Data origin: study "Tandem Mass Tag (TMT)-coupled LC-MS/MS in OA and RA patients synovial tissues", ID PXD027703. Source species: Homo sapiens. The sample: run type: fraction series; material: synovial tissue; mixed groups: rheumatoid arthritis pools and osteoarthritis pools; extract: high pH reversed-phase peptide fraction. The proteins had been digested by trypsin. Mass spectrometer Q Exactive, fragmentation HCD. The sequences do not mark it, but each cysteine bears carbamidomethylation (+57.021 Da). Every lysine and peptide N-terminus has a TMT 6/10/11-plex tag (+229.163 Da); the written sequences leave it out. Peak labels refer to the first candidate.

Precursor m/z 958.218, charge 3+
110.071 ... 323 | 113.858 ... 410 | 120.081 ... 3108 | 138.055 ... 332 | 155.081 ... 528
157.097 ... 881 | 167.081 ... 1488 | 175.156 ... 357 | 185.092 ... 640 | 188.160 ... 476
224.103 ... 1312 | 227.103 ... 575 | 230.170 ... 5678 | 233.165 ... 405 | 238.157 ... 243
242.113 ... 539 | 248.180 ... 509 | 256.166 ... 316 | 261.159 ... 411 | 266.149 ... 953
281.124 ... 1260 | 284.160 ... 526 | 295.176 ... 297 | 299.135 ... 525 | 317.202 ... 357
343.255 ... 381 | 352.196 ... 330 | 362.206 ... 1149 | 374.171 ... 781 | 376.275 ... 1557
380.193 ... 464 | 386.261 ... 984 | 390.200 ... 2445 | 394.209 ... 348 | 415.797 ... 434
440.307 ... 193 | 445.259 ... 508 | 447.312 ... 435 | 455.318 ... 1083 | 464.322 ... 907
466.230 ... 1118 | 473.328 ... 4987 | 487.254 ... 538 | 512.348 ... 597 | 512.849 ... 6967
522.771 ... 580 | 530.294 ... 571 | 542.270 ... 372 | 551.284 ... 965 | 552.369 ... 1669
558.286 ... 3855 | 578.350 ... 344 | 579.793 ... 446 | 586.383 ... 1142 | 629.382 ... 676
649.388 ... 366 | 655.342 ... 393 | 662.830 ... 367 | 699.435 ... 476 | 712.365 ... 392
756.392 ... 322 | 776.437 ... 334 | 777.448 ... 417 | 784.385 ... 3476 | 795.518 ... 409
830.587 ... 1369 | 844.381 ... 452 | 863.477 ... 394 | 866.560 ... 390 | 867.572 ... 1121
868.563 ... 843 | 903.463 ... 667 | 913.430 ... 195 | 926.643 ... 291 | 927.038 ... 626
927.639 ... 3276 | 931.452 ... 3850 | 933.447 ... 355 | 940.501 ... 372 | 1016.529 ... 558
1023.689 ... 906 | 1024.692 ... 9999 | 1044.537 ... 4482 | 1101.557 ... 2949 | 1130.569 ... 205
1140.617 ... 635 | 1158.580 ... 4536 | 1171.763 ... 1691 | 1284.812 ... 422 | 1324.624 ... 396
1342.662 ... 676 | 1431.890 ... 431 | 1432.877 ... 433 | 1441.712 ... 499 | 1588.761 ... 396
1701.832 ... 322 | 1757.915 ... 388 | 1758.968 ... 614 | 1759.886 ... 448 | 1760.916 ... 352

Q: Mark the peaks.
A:
m/z 376.275: y1
m/z 473.328: y2
m/z 830.587: y3
m/z 415.797: y3(2+)
m/z 927.639: y4
m/z 464.322: y4(2+)
m/z 1024.692: y5
m/z 512.849: y5(2+)
m/z 1171.763: y6
m/z 586.383: y6(2+)
m/z 390.200: b1
m/z 487.254: b2
m/z 558.286: b3
m/z 655.342: b4
m/z 784.385: b5
m/z 931.452: b6
m/z 1044.537: b7
m/z 1101.557: b8
m/z 1158.580: b9
m/z 1342.662: b11
m/z 455.318: y2-18
m/z 362.206: a1
m/z 530.294: a3
m/z 756.392: a5
m/z 903.463: a6
m/z 155.081: GP internal
m/z 157.097: PS-28 internal
m/z 167.081: PS-18 internal
m/z 185.092: PS internal
m/z 224.103: GPS-18 internal
m/z 227.103: PE internal
m/z 233.165: FL-28 internal
m/z 242.113: GPS internal
m/z 261.159: FL internal
m/z 266.149: PAP internal
m/z 284.160: PSV internal
m/z 299.135: GGPS internal
m/z 374.171: PEF internal
m/z 552.369: PPK internal
m/z 699.435: FPPK internal
m/z 120.081: imm(F)
m/z 230.170: cleaved tag

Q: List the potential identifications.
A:
1) CPAPEFLGGPSVFLFPPKPK (99%)

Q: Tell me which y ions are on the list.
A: y1, y2, y3, y4, y5 and y6.

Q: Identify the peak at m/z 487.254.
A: The ion observed at m/z 487.254 is b2. It represents the first 2 residues (CP), charge 1+.

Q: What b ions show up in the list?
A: b1, b2, b3, b4, b5, b6, b7, b8, b9 and b11.

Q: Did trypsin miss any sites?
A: No, none.